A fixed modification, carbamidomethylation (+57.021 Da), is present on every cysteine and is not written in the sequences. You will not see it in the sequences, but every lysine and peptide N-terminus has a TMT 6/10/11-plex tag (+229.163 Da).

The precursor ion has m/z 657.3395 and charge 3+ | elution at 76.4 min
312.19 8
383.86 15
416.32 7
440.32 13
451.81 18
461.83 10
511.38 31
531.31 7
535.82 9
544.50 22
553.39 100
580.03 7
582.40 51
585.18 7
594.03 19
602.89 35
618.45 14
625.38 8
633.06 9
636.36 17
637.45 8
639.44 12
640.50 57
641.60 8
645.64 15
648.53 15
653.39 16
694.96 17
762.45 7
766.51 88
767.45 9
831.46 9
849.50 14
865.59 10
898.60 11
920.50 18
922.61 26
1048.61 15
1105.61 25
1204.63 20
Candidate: DWSSGSAQGVIAAAQHR
ID confidence: almost certain
Modified residues: only the fixed ones; Theoretical neutral mass: 1968.9969 Da; Precursor error: -0.1 ppm; Matched intensity: 79%; Backbone bonds with an ion: 14 of 16; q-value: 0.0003; Protein: Transcription factor 20 (TCF20, Q9UGU0); Measured neutral mass: 1968.997 Da; Residues the ladder does not order: D1-W2, S4-G5
Identified fragments: 312.19 y2; 383.86 y7^2; 440.32 y3; 461.83 y9^2; 511.38 y4; 531.31 b2; 544.50 b9-18^2; 553.39 b9^2; 582.40 y5; 594.03 b10-18^2; 602.89 b10^2; 618.45 b3; 636.36 y6-17; 637.45 y6-17 iso1; 653.39 y6; 694.96 b12^2; 762.45 b5; 766.51 y7; 767.45 y7 iso1; 831.46 b6-18; 849.50 b6; 865.59 y8; 898.60 b16^2; 920.50 b7; 922.61 y9; 1048.61 b8; 1105.61 b9; 1204.63 b10

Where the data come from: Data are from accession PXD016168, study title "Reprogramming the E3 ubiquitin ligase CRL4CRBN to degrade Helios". The origin of the sample is Homo sapiens. Sample details: run type: fraction series; strain: Jurkat; material: cells; health: T-cell acute lymphoblastic leukemia cell line; time: 4 hours; tmt channels: vehicle (DMSO) x3, ALV1 1 µM, ALV2 1 µM; fraction: 13. For digestion, trypsin was used. The instrument in this experiment was Orbitrap Fusion Lumos; ions were fragmented by CID. Fragment tolerance: 0.5 m/z.